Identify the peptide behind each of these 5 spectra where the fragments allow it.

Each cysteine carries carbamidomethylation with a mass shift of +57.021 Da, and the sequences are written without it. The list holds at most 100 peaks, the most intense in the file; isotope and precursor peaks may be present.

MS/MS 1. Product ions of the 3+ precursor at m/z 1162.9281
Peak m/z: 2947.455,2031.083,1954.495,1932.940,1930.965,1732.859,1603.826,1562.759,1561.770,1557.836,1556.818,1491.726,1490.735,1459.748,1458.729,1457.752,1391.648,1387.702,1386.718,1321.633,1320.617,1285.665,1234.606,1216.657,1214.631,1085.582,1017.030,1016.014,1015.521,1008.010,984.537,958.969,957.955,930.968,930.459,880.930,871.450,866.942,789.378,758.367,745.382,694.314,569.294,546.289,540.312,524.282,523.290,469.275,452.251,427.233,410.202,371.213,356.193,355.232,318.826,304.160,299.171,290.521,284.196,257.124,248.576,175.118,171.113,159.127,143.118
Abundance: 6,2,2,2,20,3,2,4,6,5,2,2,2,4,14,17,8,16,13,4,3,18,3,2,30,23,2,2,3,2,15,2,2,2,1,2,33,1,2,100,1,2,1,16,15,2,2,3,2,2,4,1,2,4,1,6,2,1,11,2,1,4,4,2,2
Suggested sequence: AVIANAPSSDAHVQQLEQAVATAETLIPDLEER, 99%
Share of listed intensity explained: 76%
Cleavages seen: 19 of 32
Protein match: Nuclear anchorage protein 1 (anc-1, Q9N4M4)
Organism: Caenorhabditis elegans
Matched peaks: 143.118 a2+, 171.113 b2+, 175.118 y1+, 257.124 QQ internal, 284.196 b3+, 299.171 IAN internal, 304.160 y2+, 355.232 b4+, 356.193 VQQ internal, 427.233 y7-H2O++, 452.251 b5-NH3+, 469.275 b5+, 523.290 b6-NH3+, 540.312 b6+, 546.289 y4+, 745.382 b15++, 758.367 y6+, 871.450 y7+, 930.459 b18++, 930.968 b18++ isotope, 984.537 y8+, 1015.521 b20++, 1085.582 y9+, 1214.631 y10+, 1285.665 y11+, 1386.718 y12+, 1457.752 y13+, 1556.818 y14+, 1930.965 b19+, 2947.455 y27+

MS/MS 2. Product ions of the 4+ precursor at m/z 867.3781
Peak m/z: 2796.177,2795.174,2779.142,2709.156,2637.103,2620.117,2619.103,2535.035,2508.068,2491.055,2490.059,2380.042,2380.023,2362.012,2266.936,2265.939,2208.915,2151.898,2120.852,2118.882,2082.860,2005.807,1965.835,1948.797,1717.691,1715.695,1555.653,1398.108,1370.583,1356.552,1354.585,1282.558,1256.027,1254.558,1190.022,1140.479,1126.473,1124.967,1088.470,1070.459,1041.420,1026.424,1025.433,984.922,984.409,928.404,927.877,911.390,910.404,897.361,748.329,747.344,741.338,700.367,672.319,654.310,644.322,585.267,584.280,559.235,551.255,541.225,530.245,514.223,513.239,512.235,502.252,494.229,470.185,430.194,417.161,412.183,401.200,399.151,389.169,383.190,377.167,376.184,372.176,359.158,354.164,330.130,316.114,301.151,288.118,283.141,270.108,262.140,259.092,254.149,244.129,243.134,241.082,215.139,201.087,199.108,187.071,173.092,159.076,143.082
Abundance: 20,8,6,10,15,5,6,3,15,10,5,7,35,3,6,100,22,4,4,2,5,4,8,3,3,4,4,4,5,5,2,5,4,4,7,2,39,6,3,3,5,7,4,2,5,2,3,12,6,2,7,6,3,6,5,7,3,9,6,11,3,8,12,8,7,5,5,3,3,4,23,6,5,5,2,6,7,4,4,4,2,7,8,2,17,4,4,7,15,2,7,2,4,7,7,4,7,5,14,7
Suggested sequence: AATGEEISAEELGGADLHCGESGVTDYYAHNDK, 99%
Share of listed intensity explained: 72%
Cleavages seen: 26 of 32
Protein match: Probable methylcrotonoyl-CoA carboxylase beta chain, mitochondrial (mccc-2, P34385)
Organism: Caenorhabditis elegans
Matched peaks: 143.082 b2+, 159.076 TG internal, 173.092 AT internal, 187.071 GE internal, 201.087 AE internal, 215.139 EI-CO internal, 241.082 EE-H2O internal, 243.134 EI internal, 244.129 b3+, 259.092 EE internal, 262.140 y2+, 270.108 TGE-H2O internal, 283.141 b4-H2O+, 288.118 TGE internal, 301.151 b4+, 316.114 GEE internal, 330.130 AEE internal, 354.164 EEI-H2O internal, 359.158 y3-NH3+, 372.176 EEI internal, 376.184 y3+, 401.200 EISA internal, 412.183 b5-H2O+, 417.161 TGEE internal, 430.194 b5+, 513.239 y4+, 541.225 b6-H2O+, 559.235 b6+, 584.280 y5+, 644.322 a7+, 654.310 b7-H2O+, 672.319 b7+, 741.338 b8-H2O+, 747.344 y6+, 910.404 y7+, 984.922 b20++, 1025.433 y8+, 1070.459 b11-H2O+, 1088.470 b11+, 1124.967 y21-NH3++, 1126.473 y9+, 1190.022 y22++, 1254.558 y23++, 1282.558 y11+, 1354.585 y25++, 1398.108 y26++, 1555.653 y14+, 1715.695 y15+, 1948.797 y17-NH3+, 1965.835 y17+, 2151.898 y19+, 2208.915 y20+, 2265.939 y21+, 2266.936 y21+ isotope, 2362.012 y22-NH3+, 2490.059 y23-H2O+, 2491.055 y23-NH3+, 2508.068 y23+, 2619.103 y24-H2O+, 2620.117 y24-H2O+ isotope, 2637.103 y24+, 2795.174 y26+, 2796.177 y26+ isotope

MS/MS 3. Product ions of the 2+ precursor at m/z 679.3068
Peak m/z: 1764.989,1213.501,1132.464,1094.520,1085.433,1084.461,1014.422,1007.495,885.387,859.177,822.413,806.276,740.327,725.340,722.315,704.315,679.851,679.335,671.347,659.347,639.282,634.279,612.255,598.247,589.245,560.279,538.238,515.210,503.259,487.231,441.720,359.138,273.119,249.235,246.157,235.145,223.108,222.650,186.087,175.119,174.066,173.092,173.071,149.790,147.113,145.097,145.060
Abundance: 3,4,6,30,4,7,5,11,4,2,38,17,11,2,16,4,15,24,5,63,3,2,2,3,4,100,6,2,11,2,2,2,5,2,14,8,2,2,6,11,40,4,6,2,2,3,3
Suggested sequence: no reliable match

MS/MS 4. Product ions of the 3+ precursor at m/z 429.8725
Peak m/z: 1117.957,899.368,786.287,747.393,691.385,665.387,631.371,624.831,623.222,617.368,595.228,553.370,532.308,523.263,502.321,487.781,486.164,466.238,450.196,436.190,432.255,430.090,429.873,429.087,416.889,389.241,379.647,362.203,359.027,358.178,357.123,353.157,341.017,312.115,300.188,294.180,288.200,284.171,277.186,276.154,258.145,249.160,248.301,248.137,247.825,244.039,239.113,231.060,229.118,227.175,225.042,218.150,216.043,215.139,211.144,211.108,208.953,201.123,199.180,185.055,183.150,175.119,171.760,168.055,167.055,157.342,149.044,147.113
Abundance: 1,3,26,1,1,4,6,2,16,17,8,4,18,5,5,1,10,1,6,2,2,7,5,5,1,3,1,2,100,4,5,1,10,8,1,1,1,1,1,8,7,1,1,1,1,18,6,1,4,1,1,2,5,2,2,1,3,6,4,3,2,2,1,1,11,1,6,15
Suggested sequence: unknown

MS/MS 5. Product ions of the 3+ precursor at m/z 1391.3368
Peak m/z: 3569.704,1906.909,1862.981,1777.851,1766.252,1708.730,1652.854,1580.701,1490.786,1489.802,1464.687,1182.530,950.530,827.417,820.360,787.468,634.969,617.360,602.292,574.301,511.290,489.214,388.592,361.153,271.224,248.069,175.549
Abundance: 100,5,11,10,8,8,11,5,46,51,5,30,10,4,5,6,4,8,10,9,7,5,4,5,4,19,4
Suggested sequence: SCIAGLPPVEEHMTFNPNADEPLYPAEEIYGIVGSNLK, 90%
Share of listed intensity explained: 37%
Cleavages seen: 10 of 37
Protein match: Probable methylcrotonoyl-CoA carboxylase beta chain, mitochondrial (mccc-2, P34385)
Organism: Caenorhabditis elegans
Matched peaks: 248.069 b2+, 361.153 b3+, 489.214 b5+, 574.301 a6+, 602.292 b6+, 617.360 y6+, 787.468 y8+, 950.530 y9+, 1489.802 y14+, 1652.854 y15+, 1862.981 y17+

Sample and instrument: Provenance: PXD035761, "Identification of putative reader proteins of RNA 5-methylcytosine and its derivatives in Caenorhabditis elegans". The sample is from Caenorhabditis elegans. Proteolytic enzyme: trypsin. Spectra were acquired on Q Exactive. Where isotope peaks gave a fragment's charge, it was converted to its singly charged m/z.